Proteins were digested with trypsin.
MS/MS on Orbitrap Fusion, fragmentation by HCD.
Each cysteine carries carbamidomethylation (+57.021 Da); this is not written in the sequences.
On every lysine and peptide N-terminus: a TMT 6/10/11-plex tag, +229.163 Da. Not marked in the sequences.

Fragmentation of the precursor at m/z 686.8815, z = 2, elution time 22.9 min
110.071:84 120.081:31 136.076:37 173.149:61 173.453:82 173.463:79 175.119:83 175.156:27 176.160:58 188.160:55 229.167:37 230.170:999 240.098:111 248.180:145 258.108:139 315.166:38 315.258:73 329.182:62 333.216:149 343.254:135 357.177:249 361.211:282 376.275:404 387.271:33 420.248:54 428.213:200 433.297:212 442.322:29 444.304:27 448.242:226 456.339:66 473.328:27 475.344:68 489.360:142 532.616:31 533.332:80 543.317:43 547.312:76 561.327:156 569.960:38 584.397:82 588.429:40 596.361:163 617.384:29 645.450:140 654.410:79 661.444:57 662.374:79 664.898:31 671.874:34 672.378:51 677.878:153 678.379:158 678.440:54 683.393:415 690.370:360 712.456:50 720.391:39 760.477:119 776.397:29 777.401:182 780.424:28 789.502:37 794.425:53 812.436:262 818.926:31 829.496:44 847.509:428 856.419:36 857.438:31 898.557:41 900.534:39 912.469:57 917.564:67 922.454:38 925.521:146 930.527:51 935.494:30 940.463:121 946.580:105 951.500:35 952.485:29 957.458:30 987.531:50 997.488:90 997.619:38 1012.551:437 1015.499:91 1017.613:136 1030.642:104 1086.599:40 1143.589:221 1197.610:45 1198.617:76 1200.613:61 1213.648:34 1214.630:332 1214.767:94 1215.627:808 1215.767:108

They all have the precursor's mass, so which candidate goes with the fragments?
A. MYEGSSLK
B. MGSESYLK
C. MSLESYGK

It is C, MSLESYGK.

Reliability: 99%
Labelled peaks:
m/z 136.076: Y immonium
m/z 230.170: tag ion
m/z 333.216: a1
m/z 361.211: b1
m/z 376.275: y1
m/z 420.248: a2
m/z 433.297: y2
m/z 448.242: b2
m/z 533.332: a3
m/z 543.317: b3-H2O
m/z 561.327: b3
m/z 596.361: y3
m/z 662.374: a4
m/z 677.878: prec-H2O++
m/z 678.379: prec-H2O++ M+1
m/z 683.393: y4
m/z 690.370: b4
m/z 777.401: b5
m/z 794.425: y5-H2O
m/z 812.436: y5
m/z 912.469: a6
m/z 922.454: b6-H2O
m/z 925.521: y6
m/z 940.463: b6
m/z 997.488: b7
m/z 1012.551: y7
Probable co-eluting peptide: ILQQSVVK, charge 2, m/z 686.95; its peaks: b2 456.339, y2 475.344, b3 584.397, y4 661.444, b4 712.456, y5 789.502, b6 898.557, y6 917.564, b7 997.619, y7 1030.642